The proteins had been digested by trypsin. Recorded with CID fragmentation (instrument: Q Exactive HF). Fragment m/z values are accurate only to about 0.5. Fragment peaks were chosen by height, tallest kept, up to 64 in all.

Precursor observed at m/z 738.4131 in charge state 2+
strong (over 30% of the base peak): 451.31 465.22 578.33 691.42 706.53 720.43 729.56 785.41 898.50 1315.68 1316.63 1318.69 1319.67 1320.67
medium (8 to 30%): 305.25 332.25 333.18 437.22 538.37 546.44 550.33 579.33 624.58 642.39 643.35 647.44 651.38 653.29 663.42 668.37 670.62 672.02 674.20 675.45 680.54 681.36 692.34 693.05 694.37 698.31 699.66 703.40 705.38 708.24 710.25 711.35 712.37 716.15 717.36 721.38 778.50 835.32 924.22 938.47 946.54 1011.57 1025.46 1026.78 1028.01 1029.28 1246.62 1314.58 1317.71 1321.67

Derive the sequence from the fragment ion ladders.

Precursor record: m/z 738.4131 | charge 2+ | neutral mass 1474.812 Da.

y ladder, starting at 19.018 for water plus a proton, read from the C-terminus:
y1 451.31: +432.29 = K(+304.21)
y2 538.37: +87.06 = S
y3 698.31: +159.94 = C(+57.02)
y4 785.41: +87.10 = S
y5 898.50: +113.09 = L/I
y6 1011.57: +113.07 = L/I
The whole peptide (MH+) lies 464.25 above the last y ion, matching C(+57.02) with the terminal +304.21

b ladder, starting at 1.007 for a proton, read from the N-terminus:
b1 465.22: +464.21 = C(+57.02) with the terminal +304.21
b2 578.33: +113.11 = L/I
b3 691.42: +113.09 = L/I
b4 778.50: +87.08 = S
b5 938.47: +159.97 = C(+57.02)
b6 1025.46: +86.99 = S
Step from the final b ion to the whole peptide (MH+ - H2O): 432.35 = K(+304.21)

The peptide [+304.2071]-C[+57.0215]LISC[+57.0215]SK[+304.2071] is the match, with a theoretical mass of 1474.813 Da. The mass differences alone cannot distinguish L from I.

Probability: 0.99
Peak identities: 437.22 = a_1, 451.31 = y_1, 465.22 = b_1, 538.37 = y_2, 550.33 = a_2, 578.33 = b_2, 579.33 = b_2 isotope, 663.42 = a_3, 681.36 = y_3-NH3, 691.42 = b_3, 692.34 = b_3 isotope, 698.31 = y_3, 729.56 = parent-H2O 2+, 778.50 = b_4, 785.41 = y_4, 898.50 = y_5, 938.47 = b_5, 1011.57 = y_6, 1025.46 = b_6